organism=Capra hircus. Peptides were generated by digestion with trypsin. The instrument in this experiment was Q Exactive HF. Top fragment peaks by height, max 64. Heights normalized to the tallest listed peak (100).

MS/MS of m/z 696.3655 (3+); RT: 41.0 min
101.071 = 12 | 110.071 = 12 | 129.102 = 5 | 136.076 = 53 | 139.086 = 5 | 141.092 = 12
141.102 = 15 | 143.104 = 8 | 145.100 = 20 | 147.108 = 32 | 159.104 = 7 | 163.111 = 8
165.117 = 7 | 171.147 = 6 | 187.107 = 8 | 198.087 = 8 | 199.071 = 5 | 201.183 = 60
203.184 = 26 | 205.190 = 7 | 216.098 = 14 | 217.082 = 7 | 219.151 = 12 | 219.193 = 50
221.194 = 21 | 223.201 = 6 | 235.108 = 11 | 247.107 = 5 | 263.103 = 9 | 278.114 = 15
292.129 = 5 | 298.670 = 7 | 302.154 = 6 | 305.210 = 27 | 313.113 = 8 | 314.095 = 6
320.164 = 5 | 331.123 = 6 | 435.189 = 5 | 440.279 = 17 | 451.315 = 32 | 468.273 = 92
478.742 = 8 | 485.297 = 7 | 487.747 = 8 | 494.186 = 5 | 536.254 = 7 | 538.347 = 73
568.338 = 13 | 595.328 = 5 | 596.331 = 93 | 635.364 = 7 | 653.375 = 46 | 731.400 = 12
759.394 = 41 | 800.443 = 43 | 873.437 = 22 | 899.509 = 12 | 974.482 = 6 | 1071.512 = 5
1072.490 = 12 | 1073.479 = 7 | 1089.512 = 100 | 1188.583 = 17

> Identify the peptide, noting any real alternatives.
[+304.2054]-YQYNTDVVFDSK[+304.2054]
ID confidence: 99%

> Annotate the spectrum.
immonium Q: 101.071
immonium Y: 136.076
internal-NT-H2O: 198.087
internal-TD-H2O: 199.071
internal-NT: 216.098
internal-TD: 217.082
internal-FD-CO: 235.108
internal-FD: 263.103
internal-YN: 278.114
internal-QY: 292.129
cleaved tag: 305.210
internal-NTD-H2O: 313.113
internal-NTD: 331.123
a1: 440.279
y1: 451.315
b1: 468.273
internal-YNTD: 494.186
y2: 538.347
a2: 568.338
b2: 596.331
y3-H2O: 635.364
y3: 653.375
a3: 731.400
b3: 759.394
y4: 800.443
b4: 873.437
y5: 899.509
b5: 974.482
b6-NH3: 1072.490
b6: 1089.512
b7: 1188.583

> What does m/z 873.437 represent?
Peak at m/z 873.437, assigned b4: the first 4 residues (YQYN), charge 1+.

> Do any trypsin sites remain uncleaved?
No missed cleavages.